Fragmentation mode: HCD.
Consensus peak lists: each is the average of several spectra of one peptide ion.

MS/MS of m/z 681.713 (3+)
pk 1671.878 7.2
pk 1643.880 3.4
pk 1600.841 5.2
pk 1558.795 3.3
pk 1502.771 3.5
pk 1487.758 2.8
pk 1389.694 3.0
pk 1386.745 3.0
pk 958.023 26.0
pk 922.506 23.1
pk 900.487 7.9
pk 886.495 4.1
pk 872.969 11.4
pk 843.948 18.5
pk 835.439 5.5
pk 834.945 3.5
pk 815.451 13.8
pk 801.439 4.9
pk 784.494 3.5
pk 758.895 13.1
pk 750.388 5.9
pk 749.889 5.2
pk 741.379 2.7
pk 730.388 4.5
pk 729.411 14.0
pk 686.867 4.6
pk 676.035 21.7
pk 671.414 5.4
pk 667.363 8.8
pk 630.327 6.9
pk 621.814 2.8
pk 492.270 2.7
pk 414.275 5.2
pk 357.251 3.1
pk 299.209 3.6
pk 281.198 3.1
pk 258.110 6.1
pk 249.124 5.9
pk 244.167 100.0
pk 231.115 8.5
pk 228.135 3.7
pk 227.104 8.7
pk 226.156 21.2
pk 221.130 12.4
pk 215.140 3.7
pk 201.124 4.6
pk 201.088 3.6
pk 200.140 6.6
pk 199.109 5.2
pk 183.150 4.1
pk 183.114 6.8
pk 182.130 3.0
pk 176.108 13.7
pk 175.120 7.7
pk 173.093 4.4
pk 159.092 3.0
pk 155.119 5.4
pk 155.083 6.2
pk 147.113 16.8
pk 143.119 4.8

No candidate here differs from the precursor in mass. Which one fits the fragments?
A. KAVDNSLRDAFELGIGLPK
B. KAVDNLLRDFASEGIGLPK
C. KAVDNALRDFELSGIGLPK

Selected: C, KAVDNALRDFELSGIGLPK. Compare the matched b and y ions: 14 for A, 14 for B and 18 for C.

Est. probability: 0.99
Peak annotations:
147.113: y1
182.130: b2-H2O
183.114: b2-NH3
199.109: b4-NH3++
200.140: b2
201.124: int LS
226.156: y2-H2O
228.135: int GIG
244.167: y2
281.198: b3-H2O
299.209: b3
357.251: y3
414.275: y4
492.270: b9++
621.814: b11-NH3++
630.327: b11++
671.414: y7
676.035: prec-NH3+++
686.867: b12++
730.388: b13++
749.889: b14-H2O++
750.388: b14-NH3++
758.895: b14++
784.494: y8
834.945: b16-H2O++
835.439: b16-NH3++
843.948: b16++
872.969: y16++
900.487: b17++
922.506: y17++
958.023: y18++